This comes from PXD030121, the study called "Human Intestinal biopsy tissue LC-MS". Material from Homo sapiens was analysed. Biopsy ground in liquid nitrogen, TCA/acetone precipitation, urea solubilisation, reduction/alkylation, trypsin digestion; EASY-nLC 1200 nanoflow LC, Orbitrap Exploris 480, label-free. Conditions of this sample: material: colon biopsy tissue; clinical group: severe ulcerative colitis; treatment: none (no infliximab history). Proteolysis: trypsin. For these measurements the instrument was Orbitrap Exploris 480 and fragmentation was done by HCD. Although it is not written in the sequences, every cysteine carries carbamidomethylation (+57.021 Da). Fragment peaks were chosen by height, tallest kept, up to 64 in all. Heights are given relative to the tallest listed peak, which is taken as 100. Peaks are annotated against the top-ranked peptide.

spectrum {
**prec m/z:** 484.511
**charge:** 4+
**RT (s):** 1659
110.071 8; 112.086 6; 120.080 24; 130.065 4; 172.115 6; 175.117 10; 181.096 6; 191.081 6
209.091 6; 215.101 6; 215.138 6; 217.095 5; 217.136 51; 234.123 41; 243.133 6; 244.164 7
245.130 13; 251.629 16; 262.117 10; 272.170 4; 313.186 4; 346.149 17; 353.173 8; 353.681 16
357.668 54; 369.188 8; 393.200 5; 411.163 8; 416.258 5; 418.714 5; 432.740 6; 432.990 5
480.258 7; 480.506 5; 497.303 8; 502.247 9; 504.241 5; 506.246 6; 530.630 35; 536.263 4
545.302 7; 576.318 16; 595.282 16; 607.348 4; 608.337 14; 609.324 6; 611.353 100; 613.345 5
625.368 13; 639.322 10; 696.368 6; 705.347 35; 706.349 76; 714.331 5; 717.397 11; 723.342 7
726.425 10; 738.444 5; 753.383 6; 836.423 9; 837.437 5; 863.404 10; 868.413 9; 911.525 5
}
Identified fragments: {"110.071": "H immonium", "112.086": "R-NH3 immonium", "175.117": "y(1)", "181.096": "a(2)", "191.081": "b(2)-H2O", "209.091": "b(2)", "215.138": "internal LE-CO", "243.133": "internal LE", "251.629": "b(4)++", "346.149": "b(3)", "357.668": "b(6)++", "369.188": "internal RPD", "416.258": "y(3)", "480.258": "precursor-NH3++++", "480.506": "precursor-NH3++++ isotope", "502.247": "b(4)", "504.241": "b(9)-NH3++", "506.246": "internal HRPD", "530.630": "y(14)+++", "545.302": "y(4)", "576.318": "y(15)+++", "611.353": "y(11)++", "639.322": "b(12)++", "714.331": "b(6)", "717.397": "y(13)++", "868.413": "b(8)", "911.525": "y(8)"}
Assignment: [-17.0265]-QPHRPDPGRPVGLEQLR
Confidence: 0.99
Mods: cyclisation to pyroglutamate on the N-terminus
Chemical formula: C84H135N29O24
Intensity explained: 45%
Bond coverage: 10 of 16
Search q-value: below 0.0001
From protein: Acireductone dioxygenase (ADI1, Q9BV57)
Position in protein: 16-32
Order taken from the database: Q1-P2, P5-D6, P7-G8, P10-G12, Q15-L16